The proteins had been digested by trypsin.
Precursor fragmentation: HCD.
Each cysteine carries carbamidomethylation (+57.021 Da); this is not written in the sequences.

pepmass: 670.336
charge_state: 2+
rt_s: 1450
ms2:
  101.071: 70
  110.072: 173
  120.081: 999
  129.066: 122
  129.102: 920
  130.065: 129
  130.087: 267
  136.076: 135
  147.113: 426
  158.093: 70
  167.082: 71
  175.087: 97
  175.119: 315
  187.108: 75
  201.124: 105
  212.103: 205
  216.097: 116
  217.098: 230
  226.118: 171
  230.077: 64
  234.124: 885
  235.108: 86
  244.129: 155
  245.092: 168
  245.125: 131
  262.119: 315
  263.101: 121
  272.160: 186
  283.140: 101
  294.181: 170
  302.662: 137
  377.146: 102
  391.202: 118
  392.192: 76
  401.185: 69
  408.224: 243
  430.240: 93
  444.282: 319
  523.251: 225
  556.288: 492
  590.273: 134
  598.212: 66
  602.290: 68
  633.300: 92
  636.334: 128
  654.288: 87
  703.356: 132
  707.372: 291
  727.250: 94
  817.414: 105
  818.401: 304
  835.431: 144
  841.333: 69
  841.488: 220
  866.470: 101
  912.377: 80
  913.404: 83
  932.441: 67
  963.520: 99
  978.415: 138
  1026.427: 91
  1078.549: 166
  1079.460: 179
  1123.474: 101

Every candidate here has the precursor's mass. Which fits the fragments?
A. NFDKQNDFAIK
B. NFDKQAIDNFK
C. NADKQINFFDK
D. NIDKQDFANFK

NFDKQAIDNFK (B).

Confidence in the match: firm, 99%
Annotated peaks: 147.113: y1 | 294.181: y2 | 408.224: y3 | 523.251: y4 | 636.334: y5 | 707.372: y6 | 835.431: y7 | 963.520: y8 | 1078.549: y9 | 262.119: b2 | 377.146: b3 | 633.300: b5 | 817.414: b7 | 932.441: b8 | 129.102: y1-H2O | 130.087: y1-NH3 | 391.202: y3-NH3 | 818.401: y7-NH3 | 245.092: b2-NH3 | 234.124: a2 | 230.077: internal DN | 235.108: internal FD-CO | 244.129: internal DK | 263.101: internal FD | 101.071: imm Q | 120.081: imm F